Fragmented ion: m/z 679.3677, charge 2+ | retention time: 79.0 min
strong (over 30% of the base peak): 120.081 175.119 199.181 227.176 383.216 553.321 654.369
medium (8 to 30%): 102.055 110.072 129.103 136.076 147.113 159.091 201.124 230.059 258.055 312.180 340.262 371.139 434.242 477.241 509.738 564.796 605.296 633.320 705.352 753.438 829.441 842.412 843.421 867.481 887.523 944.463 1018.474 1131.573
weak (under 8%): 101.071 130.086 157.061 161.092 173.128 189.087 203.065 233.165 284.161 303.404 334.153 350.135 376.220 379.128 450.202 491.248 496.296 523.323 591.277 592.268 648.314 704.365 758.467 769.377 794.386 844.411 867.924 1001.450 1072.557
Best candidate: LIIC[Trioxidation]NVTGIAHR [90%]
Mods: trioxidation on C4; Chemical formula: C57H100N18O18S; Matched intensity: 53%; Backbone bonds with an ion: 10 of 11; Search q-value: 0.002; Protein match: Transcription elongation factor SPT6 (SUPT6H, Q7KZ85); Protein positions: 1166-1177; Measured neutral mass: 1356.721 Da; Order taken from the database: none
Ions assigned: imm. H (110.072); internal VT-CO (173.128); y1 (175.119); a2 (199.181); internal VT (201.124); b2 (227.176); y2 (312.180); b3 (340.262); internal IC[Trioxidation]N (379.128); y3 (383.216); y8^2 (434.242); y4 (496.296); y9^2 (509.738); y5 (553.321); b5 (605.296); y6 (654.369); b6 (704.365); y7 (753.438); y8 (867.481); y9-NH3 (1001.450); y9 (1018.474)

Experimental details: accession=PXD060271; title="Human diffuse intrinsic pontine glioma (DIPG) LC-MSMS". organism=Homo sapiens. enzyme=trypsin. Acquisition details: instrument Q Exactive HF, fragmentation HCD.